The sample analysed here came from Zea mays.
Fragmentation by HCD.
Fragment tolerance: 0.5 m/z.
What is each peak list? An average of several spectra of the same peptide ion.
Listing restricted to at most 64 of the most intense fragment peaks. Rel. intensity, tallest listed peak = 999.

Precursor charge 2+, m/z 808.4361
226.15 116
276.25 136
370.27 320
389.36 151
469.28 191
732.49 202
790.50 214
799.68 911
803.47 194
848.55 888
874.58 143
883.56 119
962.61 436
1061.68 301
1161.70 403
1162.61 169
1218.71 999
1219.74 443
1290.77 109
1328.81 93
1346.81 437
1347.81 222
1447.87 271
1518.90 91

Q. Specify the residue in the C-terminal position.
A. Arginine, R.

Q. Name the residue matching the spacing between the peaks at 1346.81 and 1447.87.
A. They sit 101.06 apart, and that matches threonine (T) (residue mass 101.05).

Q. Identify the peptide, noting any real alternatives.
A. PATGAGTVIDSGTVITR
Confidence: confident, 99%

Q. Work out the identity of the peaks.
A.
* 276.25 = y2
* 389.36 = y3
* 848.55 = y8
* 1161.70 = y11
* 1218.71 = y12
* 1346.81 = y14
* 1447.87 = y15
* 1518.90 = y16
* 883.56 = b10
* 1328.81 = y14-H2O
* 370.27 = a5
* 799.68 = precursor-H2O^2+
* 1162.61 = y11 13C
* 1219.74 = y12 13C
* 1347.81 = y14 13C